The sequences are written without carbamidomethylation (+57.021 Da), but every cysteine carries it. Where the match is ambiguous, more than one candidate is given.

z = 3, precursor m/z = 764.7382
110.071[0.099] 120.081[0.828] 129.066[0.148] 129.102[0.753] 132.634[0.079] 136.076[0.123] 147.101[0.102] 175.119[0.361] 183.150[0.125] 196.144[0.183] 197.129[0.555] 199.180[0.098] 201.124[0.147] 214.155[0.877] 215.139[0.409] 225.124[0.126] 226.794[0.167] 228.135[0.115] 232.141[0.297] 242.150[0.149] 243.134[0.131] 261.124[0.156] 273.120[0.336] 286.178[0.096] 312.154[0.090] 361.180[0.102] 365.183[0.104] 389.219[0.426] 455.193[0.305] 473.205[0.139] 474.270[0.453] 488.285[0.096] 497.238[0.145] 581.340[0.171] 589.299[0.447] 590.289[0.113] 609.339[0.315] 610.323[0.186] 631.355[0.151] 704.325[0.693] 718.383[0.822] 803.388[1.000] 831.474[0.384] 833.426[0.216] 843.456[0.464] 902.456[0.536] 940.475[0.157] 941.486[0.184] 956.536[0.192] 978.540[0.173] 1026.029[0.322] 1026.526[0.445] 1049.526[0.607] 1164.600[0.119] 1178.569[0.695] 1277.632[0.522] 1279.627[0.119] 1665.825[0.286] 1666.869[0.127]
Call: QISANLPYKVEFVVDDLEGR, probability 90%
PTMs: none
Chemical formula: C103H162N26O33
Calculated monoisotopic mass: 2291.1798 Da
Mass error: +5.7 ppm
Backbone bonds with an ion: 13 of 19
Protein match: Ferredoxin thioredoxin reductase alpha chain domain-containing protein (LOC101251324, A0A3Q7EIP7)
Protein positions: 133-152
Organism: Solanum lycopersicum
Precursor neutral mass: 2291.193 Da
Fragment matches:
110.071[0.099] [none] 120.081[0.828] [immonium F] 129.066[0.148] [none] 129.102[0.753] [none] 132.634[0.079] [none] 136.076[0.123] [immonium Y] 147.101[0.102] [none] 175.119[0.361] [y1] 183.150[0.125] [none] 196.144[0.183] [none] 197.129[0.555] [none] 199.180[0.098] [none] 201.124[0.147] [internal-IS] 214.155[0.877] [a2] 215.139[0.409] [internal-LE-CO] 225.124[0.126] [b2-NH3] 226.794[0.167] [none] 228.135[0.115] [internal-NL] 232.141[0.297] [y2] 242.150[0.149] [b2] 243.134[0.131] [internal-LE] 261.124[0.156] [internal-PY] 273.120[0.336] [internal-SAN] 286.178[0.096] [none] 312.154[0.090] [b3-NH3] 361.180[0.102] [y3] 365.183[0.104] [none] 389.219[0.426] [internal-PYK] 455.193[0.305] [none] 473.205[0.139] [none] 474.270[0.453] [y4] 488.285[0.096] [internal-PYKV] 497.238[0.145] [b5-NH3] 581.340[0.171] [none] 589.299[0.447] [y5] 590.289[0.113] [none] 609.339[0.315] [b6-H2O] 610.323[0.186] [b6-NH3] 631.355[0.151] [none] 704.325[0.693] [y6] 718.383[0.822] [none] 803.388[1.000] [y7] 831.474[0.384] [none] 833.426[0.216] [y14²⁺] 843.456[0.464] [b15-H2O²⁺] 902.456[0.536] [y8] 940.475[0.157] [none] 941.486[0.184] [none] 956.536[0.192] [none] 978.540[0.173] [none] 1026.029[0.322] [y18²⁺] 1026.526[0.445] [y18²⁺ iso1] 1049.526[0.607] [y9] 1164.600[0.119] [none] 1178.569[0.695] [y10] 1277.632[0.522] [y11] 1279.627[0.119] [none] 1665.825[0.286] [y14] 1666.869[0.127] [none]

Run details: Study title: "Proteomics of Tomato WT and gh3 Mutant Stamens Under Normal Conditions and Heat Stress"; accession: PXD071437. The sample originates from Solanum lycopersicum. The proteins had been digested by trypsin. MS used: Q Exactive.